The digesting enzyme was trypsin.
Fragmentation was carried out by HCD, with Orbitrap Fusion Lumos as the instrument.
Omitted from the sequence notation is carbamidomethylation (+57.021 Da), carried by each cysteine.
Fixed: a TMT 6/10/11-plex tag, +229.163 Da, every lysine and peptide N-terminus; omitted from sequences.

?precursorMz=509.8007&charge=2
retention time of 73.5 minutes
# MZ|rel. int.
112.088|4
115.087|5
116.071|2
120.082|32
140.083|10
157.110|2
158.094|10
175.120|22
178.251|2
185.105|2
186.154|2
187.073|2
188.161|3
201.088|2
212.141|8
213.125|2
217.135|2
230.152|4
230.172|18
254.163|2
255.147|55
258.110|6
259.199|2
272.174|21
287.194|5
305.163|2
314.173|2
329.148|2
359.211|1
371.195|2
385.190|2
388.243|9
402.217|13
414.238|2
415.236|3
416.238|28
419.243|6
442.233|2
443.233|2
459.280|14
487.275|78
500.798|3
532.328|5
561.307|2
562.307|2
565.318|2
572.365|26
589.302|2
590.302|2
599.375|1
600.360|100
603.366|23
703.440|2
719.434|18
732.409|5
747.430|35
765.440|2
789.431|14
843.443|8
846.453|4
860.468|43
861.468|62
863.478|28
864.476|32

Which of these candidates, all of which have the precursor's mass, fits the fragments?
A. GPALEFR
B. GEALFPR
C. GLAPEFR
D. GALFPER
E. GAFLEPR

B, that is, GEALFPR. b and y ions matched: 3 for A, 11 for B, 3 for C, 3 for D and 5 for E.

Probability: 99%
Fragment ions: 112.088 (imm. R-17); 120.082 (imm. F); 157.110 (y1-18); 158.094 (y1-17); 175.120 (y1); 201.088 (int. EA); 230.172 (cleaved tag); 254.163 (y2-18); 255.147 (y2-17); 259.199 (a1); 272.174 (y2); 287.194 (b1); 314.173 (int. EAL); 388.243 (a2); 402.217 (y3-17); 416.238 (b2); 419.243 (y3); 459.280 (a3); 487.275 (b3); 500.798 (precursor-18^2); 532.328 (y4); 572.365 (a4); 600.360 (b4); 603.366 (y5); 719.434 (a5); 732.409 (y6); 747.430 (b5)